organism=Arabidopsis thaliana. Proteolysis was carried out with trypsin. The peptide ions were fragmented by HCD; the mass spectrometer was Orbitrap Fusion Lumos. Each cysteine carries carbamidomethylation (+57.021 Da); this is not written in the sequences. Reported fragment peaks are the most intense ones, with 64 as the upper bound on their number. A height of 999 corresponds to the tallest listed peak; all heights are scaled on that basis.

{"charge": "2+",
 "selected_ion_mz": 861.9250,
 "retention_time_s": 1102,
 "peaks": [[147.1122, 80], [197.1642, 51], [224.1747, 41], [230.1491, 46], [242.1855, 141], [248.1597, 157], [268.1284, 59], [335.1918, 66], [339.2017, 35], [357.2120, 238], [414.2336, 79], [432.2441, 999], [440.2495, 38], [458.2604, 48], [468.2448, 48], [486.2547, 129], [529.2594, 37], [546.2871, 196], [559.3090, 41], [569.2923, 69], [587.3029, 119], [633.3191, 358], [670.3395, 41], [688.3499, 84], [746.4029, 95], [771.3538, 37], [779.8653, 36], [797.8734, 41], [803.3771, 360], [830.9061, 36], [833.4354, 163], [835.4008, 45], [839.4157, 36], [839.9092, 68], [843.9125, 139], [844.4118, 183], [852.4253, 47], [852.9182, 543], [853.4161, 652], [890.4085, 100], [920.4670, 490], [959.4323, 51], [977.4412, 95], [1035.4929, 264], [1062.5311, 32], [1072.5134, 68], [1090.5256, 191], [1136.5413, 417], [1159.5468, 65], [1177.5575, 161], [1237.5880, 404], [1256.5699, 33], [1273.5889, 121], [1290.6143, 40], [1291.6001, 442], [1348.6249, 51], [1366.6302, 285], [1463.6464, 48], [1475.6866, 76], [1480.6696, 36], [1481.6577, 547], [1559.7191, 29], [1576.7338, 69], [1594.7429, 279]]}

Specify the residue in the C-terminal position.
Lysine (K)

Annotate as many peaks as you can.
147.1122 (y1); 248.1597 (y2); 335.1918 (y3); 432.2441 (y4); 546.2871 (y5); 633.3191 (y6); 746.4029 (y7); 833.4354 (y8); 920.4670 (y9); 1035.4929 (y10); 1136.5413 (y11); 1237.5880 (y12); 1366.6302 (y13); 1481.6577 (y14); 1594.7429 (y15); 797.8734 (y15^2+); 242.1855 (b2); 357.2120 (b3); 486.2547 (b4); 587.3029 (b5); 688.3499 (b6); 803.3771 (b7); 890.4085 (b8); 977.4412 (b9); 1090.5256 (b10); 1177.5575 (b11); 1291.6001 (b12); 1475.6866 (b14); 1576.7338 (b15); 230.1491 (y2-H2O); 414.2336 (y4-H2O); 529.2594 (y5-NH3); 1348.6249 (y13-H2O); 1463.6464 (y14-H2O); 224.1747 (b2-H2O); 339.2017 (b3-H2O); 468.2448 (b4-H2O); 569.2923 (b5-H2O); 670.3395 (b6-H2O); 959.4323 (b9-H2O); 1072.5134 (b10-H2O); 1159.5468 (b11-H2O); 1273.5889 (b12-H2O); 779.8653 (b15-H2O^2+); 458.2604 (a4); 559.3090 (a5); 1062.5311 (a10); 852.9182 (parent-H2O^2+); 853.4161 (parent-NH3^2+)

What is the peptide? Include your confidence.
KLN(deam)ETTDSSISNPSTK
P(correct): 0.99
Could also be: none found

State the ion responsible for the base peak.
At m/z 432.2441 the ion is y4, which denotes the last 4 residues (PSTK), charge 1+.

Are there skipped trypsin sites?
1, on the C-terminal side of K1.

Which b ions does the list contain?
b2, b3, b4, b5, b6, b7, b8, b9, b10, b11, b12, b14 and b15.